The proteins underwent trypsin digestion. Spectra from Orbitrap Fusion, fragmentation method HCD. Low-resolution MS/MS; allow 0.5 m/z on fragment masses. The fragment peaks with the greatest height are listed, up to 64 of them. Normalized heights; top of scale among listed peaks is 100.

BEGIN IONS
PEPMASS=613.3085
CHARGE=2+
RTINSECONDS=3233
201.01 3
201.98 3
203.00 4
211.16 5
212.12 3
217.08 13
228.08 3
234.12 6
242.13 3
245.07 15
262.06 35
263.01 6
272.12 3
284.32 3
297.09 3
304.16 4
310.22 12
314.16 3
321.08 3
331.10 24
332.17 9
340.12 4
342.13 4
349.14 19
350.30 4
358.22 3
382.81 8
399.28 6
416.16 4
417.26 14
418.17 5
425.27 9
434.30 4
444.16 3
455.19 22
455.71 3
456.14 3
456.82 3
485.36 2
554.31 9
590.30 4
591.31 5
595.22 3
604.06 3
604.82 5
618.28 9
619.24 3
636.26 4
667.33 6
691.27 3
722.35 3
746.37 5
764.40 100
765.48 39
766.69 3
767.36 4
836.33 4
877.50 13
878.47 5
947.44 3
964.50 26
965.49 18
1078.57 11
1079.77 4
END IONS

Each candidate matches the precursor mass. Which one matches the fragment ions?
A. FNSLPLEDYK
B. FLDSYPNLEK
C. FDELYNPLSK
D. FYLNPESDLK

A

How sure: 0.99
Matched peaks: 310.22 is y2; 425.27 is y3; 554.31 is y4; 667.33 is y5; 764.40 is y6; 382.81 is y6++; 877.50 is y7; 964.50 is y8; 1078.57 is y9; 262.06 is b2; 349.14 is b3; 746.37 is y6-H2O; 947.44 is y8-NH3; 245.07 is b2-NH3; 331.10 is b3-H2O; 444.16 is b4-H2O; 234.12 is a2; 321.08 is a3; 434.30 is a4; 350.30 is b3 isotope; 765.48 is y6 isotope; 878.47 is y7 isotope; 965.49 is y8 isotope